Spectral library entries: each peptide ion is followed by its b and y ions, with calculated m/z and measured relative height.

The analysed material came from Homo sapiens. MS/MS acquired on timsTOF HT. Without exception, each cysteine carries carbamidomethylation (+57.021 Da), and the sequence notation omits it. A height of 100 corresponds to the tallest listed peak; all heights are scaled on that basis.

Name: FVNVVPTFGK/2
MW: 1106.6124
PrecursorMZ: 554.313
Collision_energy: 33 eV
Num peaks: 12
247.144 45 b2
351.203 24 y3
361.187 35 b3
452.250 19 y4
460.255 22 b4
549.303 100 y5
559.324 18 b5
648.372 71 y6
747.440 28 y7
757.424 20 b7
861.483 20 y8
960.551 29 y9

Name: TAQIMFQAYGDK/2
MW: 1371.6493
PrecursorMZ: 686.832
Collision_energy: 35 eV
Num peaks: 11
301.151 64 b3
319.161 43 y3
414.235 46 b4
482.225 41 y4
553.262 52 y5
681.320 36 y6
692.344 23 b6
828.389 45 y7
959.429 43 y8
1072.513 100 y9
1271.609 31 y11

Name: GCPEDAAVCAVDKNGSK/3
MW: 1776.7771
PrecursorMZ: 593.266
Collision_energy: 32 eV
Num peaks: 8
409.722 50 y8^2+
533.304 50 y5
610.309 36 y12^2+
648.331 47 y6
667.822 100 y13^2+
780.870 49 y15^2+
818.437 25 y8
978.467 21 y9

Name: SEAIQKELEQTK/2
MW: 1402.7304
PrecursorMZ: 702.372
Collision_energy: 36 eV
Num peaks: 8
217.082 55 b2
288.119 31 b3
401.203 100 b4
505.262 67 y4
529.262 29 b5
875.483 23 y7
1028.526 47 b9
1187.663 27 y10

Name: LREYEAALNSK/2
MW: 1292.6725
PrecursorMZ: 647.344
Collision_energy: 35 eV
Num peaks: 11
461.272 36 y4
532.309 68 y5
562.298 61 b4
603.346 76 y6
691.341 73 b5
732.389 100 y7
762.378 40 b6
833.415 34 b7
946.499 37 b8
1024.495 28 y9
1147.574 77 b10

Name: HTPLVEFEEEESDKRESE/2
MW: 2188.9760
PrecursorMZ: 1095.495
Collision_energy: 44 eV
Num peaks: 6
235.092 18 y2
648.331 100 y5
677.362 37 b6
850.390 43 y7
979.433 75 y8
1108.475 25 y9

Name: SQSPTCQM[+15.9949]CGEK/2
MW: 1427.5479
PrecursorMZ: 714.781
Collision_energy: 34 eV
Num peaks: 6
768.302 100 y6
789.320 49 b7
928.332 74 y7
1029.380 68 y8
1126.433 29 y9
1213.465 69 y10

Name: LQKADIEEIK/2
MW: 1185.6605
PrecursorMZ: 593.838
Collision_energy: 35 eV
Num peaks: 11
242.150 29 b2
260.197 28 y2
441.282 44 b4
518.282 14 y4
631.366 22 y5
669.393 24 b6
746.393 22 y6
817.430 100 y7
927.478 17 b8
945.525 47 y8
1073.584 14 y9

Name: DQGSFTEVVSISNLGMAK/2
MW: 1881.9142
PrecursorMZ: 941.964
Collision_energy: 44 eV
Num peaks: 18
244.093 56 b2
301.114 68 b3
388.146 100 b4
519.296 31 y5
535.215 52 b5
633.339 44 y6
636.262 54 b6
720.371 36 y7
765.305 44 b7
833.455 40 y8
864.373 81 b8
920.487 34 y9
963.442 44 b9
1019.555 61 y10
1050.474 59 b10
1118.624 43 y11
1247.666 64 y12
1348.714 60 y13

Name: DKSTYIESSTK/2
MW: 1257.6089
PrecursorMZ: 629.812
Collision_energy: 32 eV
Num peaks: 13
244.129 60 b2
331.161 52 b3
335.193 21 y3
422.225 33 y4
551.267 43 y5
595.272 40 b5
664.351 26 y6
708.356 38 b6
827.415 68 y7
837.399 26 b7
928.462 100 y8
1015.494 69 y9
1112.511 28 b10

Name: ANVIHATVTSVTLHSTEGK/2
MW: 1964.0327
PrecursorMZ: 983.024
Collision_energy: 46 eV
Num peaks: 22
285.156 69 b3
398.240 52 b4
434.225 57 y4
521.257 39 y5
535.299 20 b5
606.336 41 b6
658.315 64 y6
707.383 100 b7
771.400 21 y7
806.452 33 b8
872.447 66 y8
907.500 46 b9
971.516 22 y9
994.532 26 b10
1058.548 41 y10
1093.600 18 b11
1159.595 21 y11
1258.664 33 y12
1307.732 22 b13
1359.711 22 y13
1430.749 16 y14
1567.807 25 y15

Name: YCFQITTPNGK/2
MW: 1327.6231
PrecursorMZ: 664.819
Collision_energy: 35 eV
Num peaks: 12
324.101 59 b2
415.230 100 y4
471.170 49 b3
516.278 41 y5
599.228 27 b4
617.325 48 y6
712.312 22 b5
730.409 20 y7
813.360 35 b6
858.468 33 y8
1005.536 40 y9
1165.567 28 y10